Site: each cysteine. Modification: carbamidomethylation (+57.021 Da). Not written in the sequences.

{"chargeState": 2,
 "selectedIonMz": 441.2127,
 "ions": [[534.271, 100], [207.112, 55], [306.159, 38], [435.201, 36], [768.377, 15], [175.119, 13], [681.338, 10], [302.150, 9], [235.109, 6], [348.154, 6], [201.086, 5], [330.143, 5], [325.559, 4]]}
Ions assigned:
* 175.119 = y(1) +R
* 306.159 = y(2) +M
* 435.201 = y(3) +E
* 534.271 = y(4) +V
* 681.338 = y(5) +F
* 768.377 = y(6) +S
* 201.086 = b(2) +[Acetyl]-AS
* 348.154 = b(3) +F
* 330.143 = b(3)-H2O
* 207.112 = internal SF-CO
* 235.109 = internal SF
Likeliest peptide: [Acetyl]-ASFVEMR, near certain, 99%
PTMs: acetylation on the N-terminus
Formula: C38H60N10O12S
Theoretical neutral mass: 880.4113 Da
Precursor error: -0.5 ppm
Bond coverage: 6 of 6
Protein: Cyclin L homolog cyl-1 (cyl-1, G5EBX3)
Neutral mass: 880.411 Da
Order not fixed by the main ion series: none

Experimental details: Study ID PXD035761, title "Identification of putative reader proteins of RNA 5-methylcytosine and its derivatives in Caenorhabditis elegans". Species: Caenorhabditis elegans. Experimental condition: material: whole worm lysate, RNA bait pulldown; time: gravid adult; medium: NGM plates with E. coli HB101. Digestion protease: trypsin. Acquired on Q Exactive. Where isotope peaks gave a fragment's charge, it was converted to its singly charged m/z.